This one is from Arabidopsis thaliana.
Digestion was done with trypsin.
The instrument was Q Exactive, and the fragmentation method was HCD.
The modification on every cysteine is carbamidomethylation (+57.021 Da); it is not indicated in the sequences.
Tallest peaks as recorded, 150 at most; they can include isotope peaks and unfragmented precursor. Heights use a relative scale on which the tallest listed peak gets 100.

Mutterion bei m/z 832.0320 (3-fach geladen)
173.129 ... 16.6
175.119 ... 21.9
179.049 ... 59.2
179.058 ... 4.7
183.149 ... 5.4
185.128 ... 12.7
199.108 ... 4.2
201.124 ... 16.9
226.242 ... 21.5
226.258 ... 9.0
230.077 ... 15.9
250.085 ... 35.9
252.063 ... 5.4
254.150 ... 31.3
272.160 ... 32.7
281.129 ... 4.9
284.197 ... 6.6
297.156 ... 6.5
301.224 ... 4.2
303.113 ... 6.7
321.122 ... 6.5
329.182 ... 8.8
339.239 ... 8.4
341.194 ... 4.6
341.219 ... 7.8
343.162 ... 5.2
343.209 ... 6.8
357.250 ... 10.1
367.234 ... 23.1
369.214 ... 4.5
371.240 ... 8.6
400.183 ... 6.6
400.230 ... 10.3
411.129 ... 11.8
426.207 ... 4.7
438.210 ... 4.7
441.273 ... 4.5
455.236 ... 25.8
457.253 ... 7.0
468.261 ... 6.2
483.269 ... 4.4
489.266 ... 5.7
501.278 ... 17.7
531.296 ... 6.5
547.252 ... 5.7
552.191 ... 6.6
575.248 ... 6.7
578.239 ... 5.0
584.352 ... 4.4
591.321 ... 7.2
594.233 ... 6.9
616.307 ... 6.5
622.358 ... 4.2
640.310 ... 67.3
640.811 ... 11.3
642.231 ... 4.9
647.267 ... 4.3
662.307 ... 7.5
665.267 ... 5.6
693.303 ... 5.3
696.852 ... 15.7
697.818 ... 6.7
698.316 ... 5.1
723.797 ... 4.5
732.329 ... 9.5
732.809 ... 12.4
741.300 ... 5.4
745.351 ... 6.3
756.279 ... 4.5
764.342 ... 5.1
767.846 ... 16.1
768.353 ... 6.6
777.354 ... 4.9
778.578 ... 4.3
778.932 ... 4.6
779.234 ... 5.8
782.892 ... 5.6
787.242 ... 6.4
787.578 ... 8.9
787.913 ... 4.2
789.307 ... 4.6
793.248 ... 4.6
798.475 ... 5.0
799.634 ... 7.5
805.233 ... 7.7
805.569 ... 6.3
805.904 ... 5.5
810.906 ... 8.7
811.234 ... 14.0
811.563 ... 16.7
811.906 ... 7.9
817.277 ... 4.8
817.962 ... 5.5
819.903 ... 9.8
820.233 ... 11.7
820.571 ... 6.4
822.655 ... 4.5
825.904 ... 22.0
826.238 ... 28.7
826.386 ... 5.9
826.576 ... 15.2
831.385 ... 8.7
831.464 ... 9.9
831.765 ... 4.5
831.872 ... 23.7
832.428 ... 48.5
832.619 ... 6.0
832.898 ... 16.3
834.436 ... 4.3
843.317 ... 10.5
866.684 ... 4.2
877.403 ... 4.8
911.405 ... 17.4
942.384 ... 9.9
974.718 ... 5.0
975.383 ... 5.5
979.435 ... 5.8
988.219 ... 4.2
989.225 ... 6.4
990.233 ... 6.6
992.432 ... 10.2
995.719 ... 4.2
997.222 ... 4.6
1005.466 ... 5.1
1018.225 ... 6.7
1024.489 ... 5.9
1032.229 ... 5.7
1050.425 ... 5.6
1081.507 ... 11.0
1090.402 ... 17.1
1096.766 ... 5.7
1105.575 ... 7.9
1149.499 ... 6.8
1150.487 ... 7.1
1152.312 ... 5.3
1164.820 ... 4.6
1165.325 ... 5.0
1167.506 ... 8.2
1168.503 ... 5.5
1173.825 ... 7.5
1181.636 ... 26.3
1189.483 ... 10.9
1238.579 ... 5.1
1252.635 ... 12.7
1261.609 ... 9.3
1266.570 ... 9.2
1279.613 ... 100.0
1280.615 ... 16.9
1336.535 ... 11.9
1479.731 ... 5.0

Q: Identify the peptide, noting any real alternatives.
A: DNLGFGEM[Oxidation]STVVGASAVSGFCAAAC
Conf.: confident, 99%

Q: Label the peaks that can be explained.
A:
179.049: y1
250.085: y2
321.122: y3
552.191: y5
756.279: y7
843.317: y8
942.384: y9
230.077: b2
343.162: b3
400.183: b4
547.252: b5
1167.506: b11
1266.570: b12
303.113: y3-H2O
1050.425: b10-H2O
1149.499: b11-H2O
1238.579: a12
1168.503: b11 isotope

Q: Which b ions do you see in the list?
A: b2, b3, b4, b5, b11 and b12.

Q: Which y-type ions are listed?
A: y1, y2, y3, y5, y7, y8 and y9.